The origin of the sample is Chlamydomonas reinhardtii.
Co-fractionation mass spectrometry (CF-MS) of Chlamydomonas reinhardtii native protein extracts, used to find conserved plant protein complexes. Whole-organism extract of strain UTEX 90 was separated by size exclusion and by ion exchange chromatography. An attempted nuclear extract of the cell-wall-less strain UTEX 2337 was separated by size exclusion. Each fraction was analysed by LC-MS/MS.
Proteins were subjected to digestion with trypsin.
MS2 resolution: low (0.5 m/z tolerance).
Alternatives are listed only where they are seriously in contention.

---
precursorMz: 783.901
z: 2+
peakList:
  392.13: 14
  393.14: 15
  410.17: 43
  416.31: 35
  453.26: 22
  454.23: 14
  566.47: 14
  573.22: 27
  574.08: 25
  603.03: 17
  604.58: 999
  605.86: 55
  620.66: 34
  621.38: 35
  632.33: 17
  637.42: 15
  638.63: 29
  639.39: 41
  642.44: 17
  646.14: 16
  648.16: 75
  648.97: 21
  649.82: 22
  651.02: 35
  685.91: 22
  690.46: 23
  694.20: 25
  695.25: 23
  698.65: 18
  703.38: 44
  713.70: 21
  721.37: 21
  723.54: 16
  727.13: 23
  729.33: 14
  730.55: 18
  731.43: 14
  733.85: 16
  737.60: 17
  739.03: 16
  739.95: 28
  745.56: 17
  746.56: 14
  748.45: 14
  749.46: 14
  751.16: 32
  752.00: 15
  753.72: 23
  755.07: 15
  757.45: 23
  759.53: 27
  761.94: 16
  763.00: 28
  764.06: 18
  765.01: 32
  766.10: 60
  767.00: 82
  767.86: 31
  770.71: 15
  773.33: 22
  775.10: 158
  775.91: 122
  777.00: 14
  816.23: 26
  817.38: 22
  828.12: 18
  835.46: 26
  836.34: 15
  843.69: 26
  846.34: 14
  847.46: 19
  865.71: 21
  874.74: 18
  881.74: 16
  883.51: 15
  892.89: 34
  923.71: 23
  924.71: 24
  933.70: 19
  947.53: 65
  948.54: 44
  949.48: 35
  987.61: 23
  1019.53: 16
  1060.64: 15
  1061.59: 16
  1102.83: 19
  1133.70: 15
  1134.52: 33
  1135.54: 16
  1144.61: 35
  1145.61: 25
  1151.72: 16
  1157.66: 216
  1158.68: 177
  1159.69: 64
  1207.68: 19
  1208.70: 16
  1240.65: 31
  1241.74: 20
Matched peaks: 410.17 (b4), 416.31 (y4), 703.38 (y7), 775.10 (prec-H2O^2), 947.53 (y9), 948.54 (y9 M+1), 1134.52 (b11-NH3), 1135.54 (b11-NH3 M+1), 1157.66 (y11), 1158.68 (y11 M+1)
Suggested sequence: NGTHPIMLATDVAAR [confident]
Mods: none; Molecular formula: C66H111N21O21S; Monoisotopic mass: 1565.7984 Da; Explained intensity: 21%; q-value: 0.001; From protein: RNA helicase (CHLRE_01g028200v5, A0A2K3E6J3); Taxon: Chlamydomonas reinhardtii; Observed mass: 1565.787 Da; Order not fixed by the main ion series: N1-H4, P5-I6, M7-L8, A9-D11, V12-R15